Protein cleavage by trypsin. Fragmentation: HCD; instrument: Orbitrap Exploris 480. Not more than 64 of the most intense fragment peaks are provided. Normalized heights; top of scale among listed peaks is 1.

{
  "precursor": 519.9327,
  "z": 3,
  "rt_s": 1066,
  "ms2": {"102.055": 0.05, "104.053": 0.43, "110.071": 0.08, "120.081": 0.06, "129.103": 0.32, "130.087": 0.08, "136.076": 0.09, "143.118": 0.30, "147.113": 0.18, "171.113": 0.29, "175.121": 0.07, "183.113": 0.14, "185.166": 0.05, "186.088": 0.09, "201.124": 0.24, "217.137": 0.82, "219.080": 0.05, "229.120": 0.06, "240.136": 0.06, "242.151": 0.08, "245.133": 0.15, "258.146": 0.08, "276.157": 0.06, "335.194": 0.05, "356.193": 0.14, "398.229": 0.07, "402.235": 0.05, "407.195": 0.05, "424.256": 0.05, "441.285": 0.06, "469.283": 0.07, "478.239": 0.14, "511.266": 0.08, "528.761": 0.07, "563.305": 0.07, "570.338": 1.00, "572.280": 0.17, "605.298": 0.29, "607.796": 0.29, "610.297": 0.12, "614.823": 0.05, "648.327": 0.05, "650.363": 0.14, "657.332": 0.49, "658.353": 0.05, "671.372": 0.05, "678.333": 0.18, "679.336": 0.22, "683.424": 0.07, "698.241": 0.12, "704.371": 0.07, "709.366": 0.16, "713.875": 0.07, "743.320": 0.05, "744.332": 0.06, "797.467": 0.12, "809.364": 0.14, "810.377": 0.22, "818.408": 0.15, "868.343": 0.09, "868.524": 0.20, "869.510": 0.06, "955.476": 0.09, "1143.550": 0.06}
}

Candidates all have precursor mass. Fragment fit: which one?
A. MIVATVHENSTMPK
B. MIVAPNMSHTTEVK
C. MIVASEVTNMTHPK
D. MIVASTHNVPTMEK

D, sequence MIVASTHNVPTMEK.

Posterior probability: 0.99
Peaks accounted for: Imm-E 102.055; Imm-M 104.053; Imm-H 110.071; y(1)-H2O 129.103; y(1)-NH3 130.087; VA-CO internal 143.118; y(1) 147.113; VA internal 171.113; a(2) 217.137; b(2) 245.133; y(2)-H2O 258.146; y(2) 276.157; y(3) 407.195; y(8)(2+) 478.239; y(9)(2+) 528.761; y(10)(2+) 572.280; y(5) 605.298; y(11)(2+) 607.796; y(12)-H2O(2+) 648.327; y(12)(2+) 657.332; y(6) 704.371; y(13)(2+) 713.875; y(7) 818.408; y(8) 955.476; y(10) 1143.550